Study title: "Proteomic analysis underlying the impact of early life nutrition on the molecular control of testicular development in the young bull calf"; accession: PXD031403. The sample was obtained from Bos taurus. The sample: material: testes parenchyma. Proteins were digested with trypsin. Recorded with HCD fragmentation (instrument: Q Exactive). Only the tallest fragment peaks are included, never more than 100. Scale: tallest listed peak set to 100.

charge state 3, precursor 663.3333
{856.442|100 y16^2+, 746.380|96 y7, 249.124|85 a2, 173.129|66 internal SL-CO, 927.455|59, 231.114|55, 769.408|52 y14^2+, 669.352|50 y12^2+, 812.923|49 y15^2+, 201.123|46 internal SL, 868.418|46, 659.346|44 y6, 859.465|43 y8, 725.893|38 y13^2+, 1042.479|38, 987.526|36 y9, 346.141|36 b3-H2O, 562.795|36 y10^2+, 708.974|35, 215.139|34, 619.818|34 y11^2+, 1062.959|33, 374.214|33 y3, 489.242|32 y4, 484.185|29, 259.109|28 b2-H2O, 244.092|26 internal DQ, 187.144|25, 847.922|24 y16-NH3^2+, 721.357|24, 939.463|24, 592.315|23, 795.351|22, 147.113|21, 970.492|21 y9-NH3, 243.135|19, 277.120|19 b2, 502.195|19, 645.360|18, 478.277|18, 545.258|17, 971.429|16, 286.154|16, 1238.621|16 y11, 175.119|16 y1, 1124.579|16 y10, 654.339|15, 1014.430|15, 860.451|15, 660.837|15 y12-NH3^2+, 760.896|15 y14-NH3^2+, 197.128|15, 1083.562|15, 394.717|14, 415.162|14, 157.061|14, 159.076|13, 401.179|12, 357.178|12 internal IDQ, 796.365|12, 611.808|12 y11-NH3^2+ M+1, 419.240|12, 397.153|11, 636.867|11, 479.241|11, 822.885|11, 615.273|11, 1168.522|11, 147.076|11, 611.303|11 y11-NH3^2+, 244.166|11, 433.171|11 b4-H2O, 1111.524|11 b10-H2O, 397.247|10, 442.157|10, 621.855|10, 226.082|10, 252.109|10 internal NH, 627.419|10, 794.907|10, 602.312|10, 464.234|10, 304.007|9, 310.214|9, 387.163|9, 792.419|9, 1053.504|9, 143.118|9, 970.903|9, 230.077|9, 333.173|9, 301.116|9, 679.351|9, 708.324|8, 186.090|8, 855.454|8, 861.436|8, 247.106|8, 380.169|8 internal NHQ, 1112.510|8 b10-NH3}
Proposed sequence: EFSSSLVNHQLSGIDQAR, near certain
Modifications: none
Elemental formula: C84H134N26O30
Theoretical neutral mass: 1986.9759 Da
Precursor error: +1.1 ppm
Protein match: HBS1-like protein (HBS1L, A0A3Q1M492)
Position in protein: 61-78
Probable second peptide in the scan: SADNAFENPFSK, 2+, precursor 663.80. Ions: y1 147.11, b2 159.08, y6 721.36, y7 868.42, y8 939.46, y9 1053.50, y10 1168.52